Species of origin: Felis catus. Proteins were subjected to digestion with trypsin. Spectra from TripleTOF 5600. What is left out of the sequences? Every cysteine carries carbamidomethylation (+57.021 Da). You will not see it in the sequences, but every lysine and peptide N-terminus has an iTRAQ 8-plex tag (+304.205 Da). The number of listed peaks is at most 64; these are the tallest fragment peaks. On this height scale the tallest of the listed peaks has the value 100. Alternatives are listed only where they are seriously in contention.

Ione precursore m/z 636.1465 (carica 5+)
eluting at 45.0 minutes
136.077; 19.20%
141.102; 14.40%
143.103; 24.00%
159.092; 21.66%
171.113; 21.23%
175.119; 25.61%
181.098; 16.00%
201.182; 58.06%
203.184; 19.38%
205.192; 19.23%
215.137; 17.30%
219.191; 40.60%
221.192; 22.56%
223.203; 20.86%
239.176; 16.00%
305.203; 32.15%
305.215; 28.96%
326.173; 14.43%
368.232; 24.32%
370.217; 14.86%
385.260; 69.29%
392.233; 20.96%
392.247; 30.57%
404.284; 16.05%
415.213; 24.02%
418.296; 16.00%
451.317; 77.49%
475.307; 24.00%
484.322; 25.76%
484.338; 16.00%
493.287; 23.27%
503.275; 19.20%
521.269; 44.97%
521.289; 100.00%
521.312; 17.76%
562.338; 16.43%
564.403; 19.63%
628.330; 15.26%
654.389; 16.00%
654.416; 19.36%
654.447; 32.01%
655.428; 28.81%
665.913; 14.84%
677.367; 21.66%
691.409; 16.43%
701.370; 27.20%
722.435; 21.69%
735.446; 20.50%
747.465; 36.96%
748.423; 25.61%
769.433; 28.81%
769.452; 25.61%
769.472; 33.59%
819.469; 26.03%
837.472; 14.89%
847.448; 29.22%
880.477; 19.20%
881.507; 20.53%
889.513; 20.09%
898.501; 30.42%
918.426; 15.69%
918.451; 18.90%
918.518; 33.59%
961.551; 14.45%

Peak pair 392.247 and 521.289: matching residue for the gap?
A gap of 129.042 fits glutamate (E), residue mass 129.043.

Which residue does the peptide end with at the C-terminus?
R = arginine.

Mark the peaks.
175.119: y(1)
305.215: cleaved tag
368.232: y(3)-NH3
385.260: y(3)
392.247: b(1)
484.322: y(4)
493.287: a(2)
503.275: b(2)-H2O
521.289: b(2)
665.913: y(9)^2
701.370: b(4)-H2O
722.435: y(10)^2
769.452: y(7)
837.472: y(12)^2
847.448: b(5)
880.477: y(8)-H2O
898.501: y(8)

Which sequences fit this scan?
SEPTQALELTEDDIKEDGIVPLR [secure, 99%]

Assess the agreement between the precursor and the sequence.
A theoretical m/z of 636.1487 puts the error at -3.5 ppm.

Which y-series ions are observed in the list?
y1, y3, y4, y7, y8, y9, y10 and y12.

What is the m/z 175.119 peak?
mz=175.119; ion=y(1); description=the last residue (R), charge 1+